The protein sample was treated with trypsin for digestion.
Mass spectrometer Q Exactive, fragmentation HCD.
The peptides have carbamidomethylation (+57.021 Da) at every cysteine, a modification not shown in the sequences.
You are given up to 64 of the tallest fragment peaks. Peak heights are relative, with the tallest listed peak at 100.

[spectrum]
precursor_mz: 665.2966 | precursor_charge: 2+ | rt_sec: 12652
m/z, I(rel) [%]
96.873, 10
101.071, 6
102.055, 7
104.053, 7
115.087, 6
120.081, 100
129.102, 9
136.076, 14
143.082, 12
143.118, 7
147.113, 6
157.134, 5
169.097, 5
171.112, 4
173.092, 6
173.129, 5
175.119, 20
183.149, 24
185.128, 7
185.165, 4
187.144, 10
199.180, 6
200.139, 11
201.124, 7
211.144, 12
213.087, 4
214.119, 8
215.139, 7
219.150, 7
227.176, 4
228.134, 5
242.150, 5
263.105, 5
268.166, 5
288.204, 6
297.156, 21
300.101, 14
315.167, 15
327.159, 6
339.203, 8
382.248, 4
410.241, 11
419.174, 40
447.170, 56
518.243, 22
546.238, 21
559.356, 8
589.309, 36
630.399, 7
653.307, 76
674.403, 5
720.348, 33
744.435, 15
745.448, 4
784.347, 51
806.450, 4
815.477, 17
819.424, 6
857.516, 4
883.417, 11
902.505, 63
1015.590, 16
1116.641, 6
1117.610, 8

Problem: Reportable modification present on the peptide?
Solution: Yes. Modification list: cyclisation to pyroglutamate on the N-terminus and oxidation on M9.

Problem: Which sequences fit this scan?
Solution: [-17.0265]-QGMFVMPFM[+15.9949]SR
Match confidence: 95%

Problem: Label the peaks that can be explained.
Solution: 101.07 [Q immonium], 104.05 [M immonium], 120.08 [F immonium], 175.12 [y1], 300.10 [b3], 327.16 [y5(2+)], 419.17 [a4], 447.17 [b4], 518.24 [a5], 546.24 [b5], 589.31 [y5-CH4SO], 653.31 [y5], 720.35 [y6-CH4SO], 784.35 [y6], 819.42 [y7-CH4SO], 883.42 [y7]
Probably co-isolated: AAATISANASAIIR (2+, m/z 665.38): 143.08 [b2], 214.12 [b3], 288.20 [y2], 315.17 [b4], 559.36 [y5], 744.44 [y7], 815.48 [y8], 902.51 [y9], 1015.59 [y10], 1116.64 [y11]